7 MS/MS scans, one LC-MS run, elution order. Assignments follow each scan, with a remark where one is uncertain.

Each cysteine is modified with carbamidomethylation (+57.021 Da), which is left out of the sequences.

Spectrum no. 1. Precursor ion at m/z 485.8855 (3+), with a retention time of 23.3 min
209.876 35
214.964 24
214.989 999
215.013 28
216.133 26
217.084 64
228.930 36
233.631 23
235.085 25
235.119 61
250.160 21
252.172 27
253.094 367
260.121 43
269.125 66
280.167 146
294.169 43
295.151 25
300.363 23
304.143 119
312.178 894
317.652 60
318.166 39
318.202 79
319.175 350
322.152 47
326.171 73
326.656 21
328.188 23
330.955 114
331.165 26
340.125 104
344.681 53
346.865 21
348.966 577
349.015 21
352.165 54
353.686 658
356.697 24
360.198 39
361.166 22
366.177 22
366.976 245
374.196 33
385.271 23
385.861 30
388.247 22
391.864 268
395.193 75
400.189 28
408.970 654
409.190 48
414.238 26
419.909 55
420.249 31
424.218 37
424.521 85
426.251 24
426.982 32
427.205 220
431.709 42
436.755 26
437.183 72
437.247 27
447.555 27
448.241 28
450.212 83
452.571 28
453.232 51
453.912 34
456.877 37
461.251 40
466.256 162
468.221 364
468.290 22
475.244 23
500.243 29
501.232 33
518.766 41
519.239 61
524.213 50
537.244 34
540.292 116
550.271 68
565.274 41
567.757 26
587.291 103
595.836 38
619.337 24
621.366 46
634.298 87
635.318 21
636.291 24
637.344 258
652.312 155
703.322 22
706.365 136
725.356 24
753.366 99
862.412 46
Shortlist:
1. SPHDSKS(ph)PLDHR (prob. 0.99)
Source protein: Chromodomain-helicase-DNA-binding protein 2 (CHD2, O14647) | Protein's organism: Homo sapiens
Peak identities:
- 312.178: y2+
- 427.205: y3+
- 540.292: y4+
- 637.344: y5+
- 319.175: y5++
- 567.757: y9++
- 636.291: y10++
- 424.521: y10+++
- 456.877: y11+++
- 322.152: b3+
- 437.183: b4+
- 524.213: b5+
- 652.312: b6+
- 326.656: b6++
- 294.169: y2-H2O+
- 295.151: y2-NH3+
- 409.190: y3-H2O+
- 619.337: y5-H2O+
- 706.365: y6-H3PO4+
- 353.686: y6-H3PO4++
- 461.251: y8-H3PO4++
- 501.232: y8-H2O++
- 518.766: y9-H3PO4++
- 587.291: y10-H3PO4++
- 304.143: b3-H2O+
- 634.298: b6-H2O+
- 317.652: b6-H2O++
- 361.166: b7-H3PO4++
- 453.232: p-H3PO4+++
- 326.171: internal PLD
- 331.165: internal DSK
- 340.125: internal HDS
- 366.177: internal LDH
- 468.221: internal HDSK
- 565.274: internal PHDSK

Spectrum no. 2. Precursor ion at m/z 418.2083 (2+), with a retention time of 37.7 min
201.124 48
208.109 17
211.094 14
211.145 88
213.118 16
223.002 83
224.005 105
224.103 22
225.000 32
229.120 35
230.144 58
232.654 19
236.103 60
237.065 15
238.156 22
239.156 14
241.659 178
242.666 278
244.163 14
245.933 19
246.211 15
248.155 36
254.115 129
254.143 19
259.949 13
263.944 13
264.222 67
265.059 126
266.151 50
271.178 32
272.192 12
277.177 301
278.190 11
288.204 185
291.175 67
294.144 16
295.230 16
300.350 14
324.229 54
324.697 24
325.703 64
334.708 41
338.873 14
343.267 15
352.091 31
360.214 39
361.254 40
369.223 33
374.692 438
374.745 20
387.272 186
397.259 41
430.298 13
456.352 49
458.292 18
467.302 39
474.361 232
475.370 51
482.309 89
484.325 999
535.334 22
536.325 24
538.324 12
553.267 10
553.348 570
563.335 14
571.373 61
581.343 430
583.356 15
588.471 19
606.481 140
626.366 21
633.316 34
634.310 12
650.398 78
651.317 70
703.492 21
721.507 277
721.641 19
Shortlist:
1. SPS(ph)PVLR (prob. 0.98)
Source protein: Eukaryotic translation initiation factor 4 gamma 3 (EIF4G3, O43432) | Protein's organism: Homo sapiens
Peak identities:
- 288.204: y2+
- 387.272: y3+
- 484.325: y4+
- 242.666: y4++
- 651.317: y5+
- 374.692: y6++
- 352.091: b3+
- 271.178: y2-NH3+
- 467.302: y4-NH3+
- 553.348: y5-H3PO4+
- 633.316: y5-H2O+
- 277.177: y5-H3PO4++
- 650.398: y6-H3PO4+
- 325.703: y6-H3PO4++
- 254.115: b3-H3PO4+
- 369.223: p-H3PO4++
- 237.065: internal PS(ph)-CO
- 265.059: internal PS(ph)

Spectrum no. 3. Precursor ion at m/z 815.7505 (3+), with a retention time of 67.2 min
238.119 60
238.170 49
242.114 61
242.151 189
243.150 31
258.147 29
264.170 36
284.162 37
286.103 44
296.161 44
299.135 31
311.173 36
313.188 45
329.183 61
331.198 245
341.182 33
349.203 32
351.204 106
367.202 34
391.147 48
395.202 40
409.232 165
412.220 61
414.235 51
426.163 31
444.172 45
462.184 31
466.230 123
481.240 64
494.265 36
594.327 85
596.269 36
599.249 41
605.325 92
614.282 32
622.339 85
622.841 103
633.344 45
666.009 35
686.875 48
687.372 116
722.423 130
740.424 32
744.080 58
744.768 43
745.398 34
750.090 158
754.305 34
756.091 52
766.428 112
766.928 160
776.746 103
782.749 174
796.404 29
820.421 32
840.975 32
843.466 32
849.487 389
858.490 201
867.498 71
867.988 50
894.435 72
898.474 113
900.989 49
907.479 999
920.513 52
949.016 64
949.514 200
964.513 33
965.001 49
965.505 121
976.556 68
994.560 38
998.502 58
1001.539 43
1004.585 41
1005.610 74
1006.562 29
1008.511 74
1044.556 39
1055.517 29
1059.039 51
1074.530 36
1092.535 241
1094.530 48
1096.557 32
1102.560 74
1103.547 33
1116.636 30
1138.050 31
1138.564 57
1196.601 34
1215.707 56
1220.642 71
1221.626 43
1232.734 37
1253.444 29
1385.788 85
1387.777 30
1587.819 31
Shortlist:
1. GIASTSDPPTANIKPTPVVST(ph)PSK (prob. 0.80)
2. GIASTSDPPTANIKPTPVVS(ph)TPSK (prob. 0.15)
Source protein: Nucleoprotein TPR (TPR, P12270) | Protein's organism: Homo sapiens
Peak identities, taking the likeliest candidate:
- 331.198: y3+
- 599.249: y5+
- 894.435: y8+
- 1092.535: y10+
- 1220.642: y11+
- 907.479: y17++
- 965.001: y18++
- 1008.511: y19++
- 1059.039: y20++
- 1102.560: y21++
- 242.151: b3+
- 329.183: b4+
- 313.188: y3-H2O+
- 414.235: y4-H3PO4+
- 994.560: y10-H3PO4+
- 1074.530: y10-H2O+
- 858.490: y17-H3PO4++
- 898.474: y17-H2O++
- 311.173: b4-H2O+
- 412.220: b5-H2O+
- 614.282: b7-H2O+
- 1094.530: b12-H2O+
- 296.161: internal PPT
- 391.147: internal STSD
- 481.240: internal PPTAN
- 594.327: internal PPTANI

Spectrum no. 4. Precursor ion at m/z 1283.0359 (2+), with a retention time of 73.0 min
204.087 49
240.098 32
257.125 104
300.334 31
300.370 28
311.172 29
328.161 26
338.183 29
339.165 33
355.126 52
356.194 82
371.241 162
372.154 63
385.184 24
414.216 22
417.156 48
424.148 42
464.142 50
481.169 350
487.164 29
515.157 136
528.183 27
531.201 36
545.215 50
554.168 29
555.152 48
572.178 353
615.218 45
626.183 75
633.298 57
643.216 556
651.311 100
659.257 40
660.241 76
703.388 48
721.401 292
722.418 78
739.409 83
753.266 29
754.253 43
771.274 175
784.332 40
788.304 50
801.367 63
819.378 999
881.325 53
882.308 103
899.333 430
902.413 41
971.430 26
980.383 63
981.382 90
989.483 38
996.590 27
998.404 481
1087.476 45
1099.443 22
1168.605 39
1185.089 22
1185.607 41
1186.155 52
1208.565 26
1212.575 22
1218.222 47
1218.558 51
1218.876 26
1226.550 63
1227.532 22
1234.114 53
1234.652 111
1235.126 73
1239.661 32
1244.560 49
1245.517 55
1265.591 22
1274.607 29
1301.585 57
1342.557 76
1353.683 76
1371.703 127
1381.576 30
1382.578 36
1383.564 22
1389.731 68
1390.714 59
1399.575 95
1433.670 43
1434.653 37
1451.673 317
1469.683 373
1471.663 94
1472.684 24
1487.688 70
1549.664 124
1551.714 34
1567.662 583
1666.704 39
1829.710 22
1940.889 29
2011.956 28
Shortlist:
1. (pyro)-QENCGAQQVPAGPGTST(ph)PPSS(ph)PVR (prob. 0.80)
2. (pyro)-QENCGAQQVPAGPGTST(ph)PPS(ph)SPVR (prob. 0.10)
3. (pyro)-QENCGAQQVPAGPGTS(ph)TPPSS(ph)PVR (prob. 0.05)
Source protein: tRNA-dihydrouridine(47) synthase [NAD(P)(+)]-like (DUS3L, Q96G46) | Protein's organism: Homo sapiens
Peak identities, taking the likeliest candidate:
- 371.241: y3+
- 819.378: y7+
- 1342.557: y12+
- 1399.575: y13+
- 1567.662: y15+
- 784.332: y15++
- 355.126: b3+
- 515.157: b4+
- 572.178: b5+
- 643.216: b6+
- 771.274: b7+
- 899.333: b8+
- 998.404: b9+
- 721.401: y7-H3PO4+
- 801.367: y7-H2O+
- 902.413: y8-H3PO4+
- 1244.560: y12-H3PO4+
- 1301.585: y13-H3PO4+
- 1469.683: y15-H3PO4+
- 554.168: b5-H2O+
- 555.152: b5-NH3+
- 626.183: b6-NH3+
- 753.266: b7-H2O+
- 754.253: b7-NH3+
- 881.325: b8-H2O+
- 882.308: b8-NH3+
- 980.383: b9-H2O+
- 981.382: b9-NH3+
- 487.164: a4+
- 615.218: a6+
- 257.125: internal QQ
- 328.161: internal AQQ
- 356.194: internal QQV
- 385.184: internal GAQQ
- 417.156: internal CGAQ

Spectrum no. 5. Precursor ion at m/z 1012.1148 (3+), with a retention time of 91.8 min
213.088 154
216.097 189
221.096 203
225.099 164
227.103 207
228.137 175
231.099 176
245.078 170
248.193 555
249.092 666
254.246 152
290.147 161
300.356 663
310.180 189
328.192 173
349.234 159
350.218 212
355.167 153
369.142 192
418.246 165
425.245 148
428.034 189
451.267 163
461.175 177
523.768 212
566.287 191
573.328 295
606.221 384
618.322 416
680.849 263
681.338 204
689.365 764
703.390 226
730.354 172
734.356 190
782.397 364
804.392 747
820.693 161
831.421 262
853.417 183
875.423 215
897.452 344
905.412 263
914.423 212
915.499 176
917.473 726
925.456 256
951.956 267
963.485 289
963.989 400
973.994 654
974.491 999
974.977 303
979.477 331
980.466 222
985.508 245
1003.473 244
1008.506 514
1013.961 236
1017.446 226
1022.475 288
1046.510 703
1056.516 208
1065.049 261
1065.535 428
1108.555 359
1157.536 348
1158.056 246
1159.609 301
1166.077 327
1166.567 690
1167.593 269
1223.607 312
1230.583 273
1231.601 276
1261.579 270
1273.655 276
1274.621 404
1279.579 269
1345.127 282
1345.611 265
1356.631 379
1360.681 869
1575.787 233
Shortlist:
1. M(ox)TNNEDSLS(ph)PTSSTLSNLELDAAEKDR (prob. 0.98)
Source protein: Myocardin-related transcription factor B (MRTFB, Q9ULH7) | Protein's organism: Homo sapiens
Peak identities:
- 290.147: y2+
- 418.246: y3+
- 618.322: y5+
- 689.365: y6+
- 804.392: y7+
- 917.473: y8+
- 1046.510: y9+
- 523.768: y9++
- 1159.609: y10+
- 1273.655: y11+
- 1360.681: y12+
- 680.849: y12++
- 831.421: y15++
- 925.456: y17++
- 973.994: y18++
- 1157.536: y21++
- 1279.579: y23++
- 249.092: b2+
- 606.221: b5+
- 1008.506: y19-H3PO4++
- 1065.049: y20-H3PO4++
- 1108.555: y21-H3PO4++
- 1166.077: y22-H3PO4++
- 1230.583: y23-H3PO4++
- 221.096: a2+
- 979.477: p-H3PO4+++
- 974.491: y18++ isotope

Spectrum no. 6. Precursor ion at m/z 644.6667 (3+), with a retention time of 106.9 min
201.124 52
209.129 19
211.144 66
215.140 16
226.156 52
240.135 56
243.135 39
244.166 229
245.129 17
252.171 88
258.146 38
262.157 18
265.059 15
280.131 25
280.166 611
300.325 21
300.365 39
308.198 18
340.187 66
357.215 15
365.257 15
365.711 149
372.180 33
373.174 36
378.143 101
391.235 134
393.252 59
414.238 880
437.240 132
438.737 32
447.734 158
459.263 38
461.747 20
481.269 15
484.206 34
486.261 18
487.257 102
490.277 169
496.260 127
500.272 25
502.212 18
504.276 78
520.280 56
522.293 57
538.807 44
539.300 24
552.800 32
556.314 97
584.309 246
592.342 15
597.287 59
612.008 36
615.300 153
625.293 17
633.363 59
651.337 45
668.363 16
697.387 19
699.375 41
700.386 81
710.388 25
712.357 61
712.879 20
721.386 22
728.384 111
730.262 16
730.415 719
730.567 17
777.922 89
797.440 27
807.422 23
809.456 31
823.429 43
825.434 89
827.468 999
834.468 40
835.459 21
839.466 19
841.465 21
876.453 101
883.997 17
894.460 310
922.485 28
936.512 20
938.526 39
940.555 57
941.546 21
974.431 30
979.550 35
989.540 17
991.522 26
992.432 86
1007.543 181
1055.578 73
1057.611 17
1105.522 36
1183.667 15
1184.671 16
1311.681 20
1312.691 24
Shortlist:
1. S(ph)PILEEKDIPPLEFPK (prob. 0.99)
Source protein: Nucleosome-remodeling factor subunit BPTF (BPTF, Q12830) | Protein's organism: Homo sapiens
Peak identities:
- 244.166: y2+
- 391.235: y3+
- 520.280: y4+
- 633.363: y5+
- 730.415: y6+
- 365.711: y6++
- 827.468: y7+
- 414.238: y7++
- 940.555: y8+
- 1055.578: y9+
- 1183.667: y10+
- 592.342: y10++
- 721.386: y12++
- 777.922: y13++
- 834.468: y14++
- 265.059: b2+
- 378.143: b3+
- 992.432: b8+
- 1105.522: b9+
- 226.156: y2-H2O+
- 809.456: y7-H2O+
- 280.166: b3-H3PO4+
- 393.252: b4-H3PO4+
- 522.293: b5-H3PO4+
- 651.337: b6-H3PO4+
- 894.460: b8-H3PO4+
- 974.431: b8-H2O+
- 447.734: b8-H3PO4++
- 1007.543: b9-H3PO4+
- 504.276: b9-H3PO4++
- 552.800: b10-H3PO4++
- 612.008: p-H3PO4+++
- 211.144: internal PI
- 215.140: internal LE-CO
- 240.135: internal EK-H2O
- 243.135: internal LE
- 245.129: internal FP
- 258.146: internal EK
- 308.198: internal IPP
- 340.187: internal PLE
- 357.215: internal KDI
- 372.180: internal LEE
- 373.174: internal EKD
- 437.240: internal PPLE
- 486.261: internal EKDI
- 487.257: internal PLEF
- 500.272: internal LEEK
- 584.309: internal PPLEF
- 1184.671: y10+ isotope

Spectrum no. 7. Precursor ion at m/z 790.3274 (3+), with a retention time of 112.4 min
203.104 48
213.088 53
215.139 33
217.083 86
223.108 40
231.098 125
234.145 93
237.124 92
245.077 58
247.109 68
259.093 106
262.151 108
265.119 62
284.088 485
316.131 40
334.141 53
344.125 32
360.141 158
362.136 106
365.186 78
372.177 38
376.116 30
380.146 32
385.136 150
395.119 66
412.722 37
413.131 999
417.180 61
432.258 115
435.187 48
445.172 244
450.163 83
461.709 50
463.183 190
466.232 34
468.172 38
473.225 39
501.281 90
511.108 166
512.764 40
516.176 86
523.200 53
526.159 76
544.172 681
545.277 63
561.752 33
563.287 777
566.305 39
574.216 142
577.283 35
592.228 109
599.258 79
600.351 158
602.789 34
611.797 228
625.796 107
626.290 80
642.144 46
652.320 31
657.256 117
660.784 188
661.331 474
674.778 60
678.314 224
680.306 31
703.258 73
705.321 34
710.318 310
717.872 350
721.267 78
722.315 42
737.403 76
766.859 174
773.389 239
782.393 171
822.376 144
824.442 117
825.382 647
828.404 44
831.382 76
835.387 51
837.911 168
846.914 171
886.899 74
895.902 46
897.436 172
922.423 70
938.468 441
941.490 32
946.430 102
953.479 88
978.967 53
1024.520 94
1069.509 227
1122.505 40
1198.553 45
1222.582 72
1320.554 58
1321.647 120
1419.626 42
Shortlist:
1. ESYTEEIVS(ph)EAESHVS(ph)GISR (prob. 0.99)
Source protein: Deoxynucleotidyltransferase terminal-interacting protein 2 (DNTTIP2, Q5QJE6) | Protein's organism: Homo sapiens
Peak identities:
- 262.151: y2+
- 432.258: y4+
- 599.258: y5+
- 835.387: y7+
- 922.423: y8+
- 461.709: y8++
- 1122.505: y10+
- 561.752: y10++
- 217.083: b2+
- 380.146: b3+
- 501.281: y5-H3PO4+
- 600.351: y6-H3PO4+
- 680.306: y6-H2O+
- 737.403: y7-H3PO4+
- 824.442: y8-H3PO4+
- 412.722: y8-H3PO4++
- 953.479: y9-H3PO4+
- 1024.520: y10-H3PO4+
- 512.764: y10-H3PO4++
- 577.283: y11-H3PO4++
- 1320.554: y12-H3PO4+
- 660.784: y12-H3PO4++
- 1419.626: y13-H3PO4+
- 710.318: y13-H3PO4++
- 766.859: y14-H3PO4++
- 831.382: y15-H3PO4++
- 895.902: y16-H3PO4++
- 946.430: y17-H3PO4++
- 362.136: b3-H2O+
- 463.183: b4-H2O+
- 592.228: b5-H2O+
- 721.267: b6-H2O+
- 360.141: internal TEE
- 372.177: internal EEI
- 473.225: internal TEEI

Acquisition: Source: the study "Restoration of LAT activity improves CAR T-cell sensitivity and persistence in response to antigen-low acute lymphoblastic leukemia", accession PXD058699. Sample from Homo sapiens. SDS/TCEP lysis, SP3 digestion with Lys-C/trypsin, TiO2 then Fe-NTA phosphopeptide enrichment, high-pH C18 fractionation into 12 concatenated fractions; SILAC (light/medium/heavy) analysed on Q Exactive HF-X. Conditions of this sample: strain: Jurkat (CD22BBz CAR clone) co-incubated with NALM6; material: cells; time: 15 min co-incubation; extract: phosphopeptides (TiO2 and Fe-NTA enrichment); fraction: high pH fraction 11. Peptides were produced with trypsin as the protease. Instrument: Q Exactive HF-X (fragmentation by HCD).